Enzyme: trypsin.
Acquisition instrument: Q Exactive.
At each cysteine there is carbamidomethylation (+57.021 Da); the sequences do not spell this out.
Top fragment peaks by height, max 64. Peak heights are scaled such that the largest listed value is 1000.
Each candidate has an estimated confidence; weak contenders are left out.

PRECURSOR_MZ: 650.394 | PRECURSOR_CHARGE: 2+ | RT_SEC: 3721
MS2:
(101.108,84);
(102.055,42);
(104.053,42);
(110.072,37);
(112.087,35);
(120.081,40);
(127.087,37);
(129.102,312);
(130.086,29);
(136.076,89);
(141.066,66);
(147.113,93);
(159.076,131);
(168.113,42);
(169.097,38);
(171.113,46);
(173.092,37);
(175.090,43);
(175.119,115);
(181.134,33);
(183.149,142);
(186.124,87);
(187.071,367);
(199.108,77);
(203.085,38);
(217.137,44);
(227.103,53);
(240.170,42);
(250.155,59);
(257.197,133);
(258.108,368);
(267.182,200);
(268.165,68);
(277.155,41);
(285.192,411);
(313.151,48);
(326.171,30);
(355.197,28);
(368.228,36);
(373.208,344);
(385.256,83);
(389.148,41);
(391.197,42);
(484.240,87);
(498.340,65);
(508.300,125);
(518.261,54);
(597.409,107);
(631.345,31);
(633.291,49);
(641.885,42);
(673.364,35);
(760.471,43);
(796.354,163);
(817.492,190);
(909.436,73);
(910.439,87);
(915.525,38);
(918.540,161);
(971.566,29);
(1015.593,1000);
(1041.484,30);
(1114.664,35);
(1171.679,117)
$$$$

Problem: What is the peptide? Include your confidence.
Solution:
#1 KGVPTGYVLPIR	0.99

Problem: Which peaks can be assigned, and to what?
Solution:
  101.108 a1
  112.087 imm R-NH3
  136.076 imm Y
  141.066 int TG-H2O
  159.076 int TG
  168.113 b2-H2O
  169.097 b2-NH3
  171.113 int PT-CO
  175.119 y1
  186.124 b2
  199.108 int PT
  257.197 a3
  267.182 b3-H2O
  268.165 b3-NH3
  285.192 b3
  355.197 int GVPT
  368.228 y3-NH3
  385.256 y3
  498.340 y4
  508.300 y9^2
  518.261 int PTGYV
  597.409 y5
  631.345 int PTGYVL
  641.885 precursor-NH3^2
  760.471 y6
  817.492 y7
  915.525 b9
  918.540 y8
  1015.593 y9
  1114.664 y10
  1171.679 y11

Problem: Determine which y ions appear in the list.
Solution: y1, y3, y4, y5, y6, y7, y8, y9, y10 and y11.